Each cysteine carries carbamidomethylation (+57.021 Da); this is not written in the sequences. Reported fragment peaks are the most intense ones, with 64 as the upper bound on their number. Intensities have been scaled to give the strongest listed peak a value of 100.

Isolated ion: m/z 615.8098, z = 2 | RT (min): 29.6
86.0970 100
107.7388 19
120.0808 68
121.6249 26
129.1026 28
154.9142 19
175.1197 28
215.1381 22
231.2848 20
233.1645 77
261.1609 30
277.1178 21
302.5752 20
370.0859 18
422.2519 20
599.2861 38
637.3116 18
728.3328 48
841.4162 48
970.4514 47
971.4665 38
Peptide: IFEIEGETHR (confidence 0.99)
Modified residues: none; Formula: C54H83N15O18; Monoisotopic mass: 1229.6041 Da; Mass error: +0.8 ppm; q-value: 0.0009; Source protein: Protein transport protein SEC13 (ASPBRDRAFT_196966, A0A1L9UIG1); Protein's organism: Aspergillus brasiliensis
Fragment assignments:
86.0970 100 immonium L/I
107.7388 19 unknown
120.0808 68 immonium F
121.6249 26 unknown
129.1026 28 unknown
154.9142 19 unknown
175.1197 28 y1
215.1381 22 unknown
231.2848 20 unknown
233.1645 77 a2
261.1609 30 b2
277.1178 21 internal FE
302.5752 20 unknown
370.0859 18 unknown
422.2519 20 unknown
599.2861 38 y5
637.3116 18 unknown
728.3328 48 y6
841.4162 48 y7
970.4514 47 y8
971.4665 38 unknown

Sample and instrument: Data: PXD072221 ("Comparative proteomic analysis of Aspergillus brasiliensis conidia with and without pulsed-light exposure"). The biological material was derived from Aspergillus brasiliensis CBS 101740. Sample details: strain: CBS 101740; material: conidia; treatment: untreated control; dose: 0 J/cm2. The enzyme used for digestion was trypsin. Acquired on Q Exactive HF.